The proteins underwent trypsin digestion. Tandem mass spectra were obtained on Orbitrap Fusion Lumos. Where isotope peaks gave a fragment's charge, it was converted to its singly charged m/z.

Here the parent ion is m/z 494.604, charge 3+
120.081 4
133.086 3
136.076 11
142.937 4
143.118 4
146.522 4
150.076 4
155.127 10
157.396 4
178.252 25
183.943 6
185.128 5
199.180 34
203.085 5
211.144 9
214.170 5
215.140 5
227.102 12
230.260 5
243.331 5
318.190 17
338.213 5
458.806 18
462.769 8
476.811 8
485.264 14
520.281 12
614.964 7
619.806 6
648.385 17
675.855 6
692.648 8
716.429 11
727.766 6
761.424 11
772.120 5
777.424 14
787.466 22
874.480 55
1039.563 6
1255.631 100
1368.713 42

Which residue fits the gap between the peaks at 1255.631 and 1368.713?
The spacing of 113.082 matches leucine or isoleucine (L/I), whose residue mass is 113.084.

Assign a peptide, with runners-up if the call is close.
LLTDDGNK[+8.0142]WLYK[+8.0142] [firm]

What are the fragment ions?
1255.631 = y10 | 1368.713 = y11 | 199.180 = a2 | 318.190 = y2 | 520.281 = y8++ | 136.076 = imm(Y) | 155.127 = y1 | 462.769 = y7++ | 675.855 = y11-H2O++ | 619.806 = y10-NH3++ | 1039.563 = y8 | 215.140 = internal-LT

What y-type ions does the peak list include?
y1, y2, y7, y8, y10 and y11.

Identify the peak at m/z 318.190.
At m/z 318.190: y2, corresponding to the last 2 residues (YK), charge 1+.

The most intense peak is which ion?
m/z 1255.631 is identified as y10, representing the last 10 residues (TDDGNKWLYK), charge 1+.

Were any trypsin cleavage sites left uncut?
Missed cleavages: none.